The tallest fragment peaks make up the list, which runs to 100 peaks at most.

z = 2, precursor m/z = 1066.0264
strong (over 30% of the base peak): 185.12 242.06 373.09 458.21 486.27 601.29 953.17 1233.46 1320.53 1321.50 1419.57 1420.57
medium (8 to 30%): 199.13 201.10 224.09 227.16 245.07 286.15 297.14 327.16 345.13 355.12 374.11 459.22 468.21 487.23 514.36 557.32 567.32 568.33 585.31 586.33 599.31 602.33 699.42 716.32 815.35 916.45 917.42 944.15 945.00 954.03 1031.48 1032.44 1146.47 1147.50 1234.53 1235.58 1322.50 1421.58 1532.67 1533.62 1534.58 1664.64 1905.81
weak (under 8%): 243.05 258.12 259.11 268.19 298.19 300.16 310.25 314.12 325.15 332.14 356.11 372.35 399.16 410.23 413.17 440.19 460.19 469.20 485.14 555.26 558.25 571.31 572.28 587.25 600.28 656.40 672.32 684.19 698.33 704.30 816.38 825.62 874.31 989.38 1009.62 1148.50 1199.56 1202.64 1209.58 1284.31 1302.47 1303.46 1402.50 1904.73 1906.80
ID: ILPGSMIVSSDDTVDSTIDR[Label:13C(6)15N(4)] 99%
PTMs: a heavy SILAC label on R20
Formula: C82[13C]6H149N19[15N]4O35S
Mass error: -0.3 ppm
Share of listed intensity explained: 55%
Cleavages seen: 17 of 19
From protein: Lariat debranching enzyme (DBR1, Q9UK59)
Position in protein: 470-489
Precursor neutral mass: 2130.038 Da
Order not shown by the fragments: P3-S5
Peak labels:
185.12: y1
199.13: a2
227.16: b2
300.16: y2
413.17: y3
440.19: a5
468.21: b5
469.20: b5 isotope
514.36: y4
571.31: a6
599.31: b6
600.28: b6 isotope
601.29: y5
602.33: y5 isotope
698.33: y6-H2O
716.32: y6
815.35: y7
816.38: y7 isotope
916.45: y8
917.42: y8 isotope
953.17: y18++
1009.62: y19++
1031.48: y9
1032.44: y9 isotope
1146.47: y10
1147.50: y10 isotope
1233.46: y11
1234.53: y11 isotope
1302.47: y12-H2O
1303.46: y12-NH3
1320.53: y12
1321.50: y12 isotope
1402.50: y13-NH3
1419.57: y13
1420.57: y13 isotope
1532.67: y14
1533.62: y14 isotope
1904.73: y18

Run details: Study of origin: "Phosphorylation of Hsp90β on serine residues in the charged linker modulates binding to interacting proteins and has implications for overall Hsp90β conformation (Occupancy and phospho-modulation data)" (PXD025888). organism=Homo sapiens. Analysis was carried out on Orbitrap Fusion. Fragments were measured at unit resolution, so match them within 0.5 m/z.